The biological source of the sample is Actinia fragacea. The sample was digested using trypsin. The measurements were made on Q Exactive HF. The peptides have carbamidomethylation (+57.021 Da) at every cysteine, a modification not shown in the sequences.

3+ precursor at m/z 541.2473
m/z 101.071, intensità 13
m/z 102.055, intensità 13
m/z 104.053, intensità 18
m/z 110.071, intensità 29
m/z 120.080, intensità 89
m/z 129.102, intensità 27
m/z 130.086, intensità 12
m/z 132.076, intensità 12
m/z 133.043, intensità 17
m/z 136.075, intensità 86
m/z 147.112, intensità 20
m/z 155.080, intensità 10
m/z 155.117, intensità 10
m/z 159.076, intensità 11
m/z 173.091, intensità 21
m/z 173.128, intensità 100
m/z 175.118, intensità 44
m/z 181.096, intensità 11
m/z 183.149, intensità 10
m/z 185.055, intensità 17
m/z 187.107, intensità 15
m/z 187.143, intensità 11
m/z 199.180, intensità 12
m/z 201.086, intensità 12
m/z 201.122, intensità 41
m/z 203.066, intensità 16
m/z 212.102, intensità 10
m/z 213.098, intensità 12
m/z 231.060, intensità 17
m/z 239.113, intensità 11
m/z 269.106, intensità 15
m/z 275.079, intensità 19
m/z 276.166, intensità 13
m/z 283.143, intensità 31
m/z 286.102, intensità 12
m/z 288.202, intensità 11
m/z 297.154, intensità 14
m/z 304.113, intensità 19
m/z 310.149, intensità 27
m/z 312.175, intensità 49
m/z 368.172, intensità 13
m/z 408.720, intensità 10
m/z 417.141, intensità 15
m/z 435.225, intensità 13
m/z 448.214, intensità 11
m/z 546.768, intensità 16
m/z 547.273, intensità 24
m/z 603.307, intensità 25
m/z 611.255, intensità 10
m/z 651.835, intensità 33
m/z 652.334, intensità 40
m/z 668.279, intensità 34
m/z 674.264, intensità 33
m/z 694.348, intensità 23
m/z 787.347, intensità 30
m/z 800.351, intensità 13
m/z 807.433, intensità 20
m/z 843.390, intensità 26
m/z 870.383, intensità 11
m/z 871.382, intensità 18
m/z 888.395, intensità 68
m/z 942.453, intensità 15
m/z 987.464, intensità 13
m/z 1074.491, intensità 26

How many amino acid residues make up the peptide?
Residues: 14.

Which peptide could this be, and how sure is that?
  LSDTMSVTLSCDHR | very strong, 99%

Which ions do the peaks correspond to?
175.118 -> y(1), 312.175 -> y(2), 674.264 -> y(5), 787.347 -> y(6), 888.395 -> y(7), 987.464 -> y(8), 1074.491 -> y(9), 201.122 -> b(2), 870.383 -> y(7)-H2O, 173.128 -> a(2), 286.102 -> int(SDT-H2O), 304.113 -> int(SDT), 104.053 -> imm M, 110.071 -> imm H, 133.043 -> imm C(cam)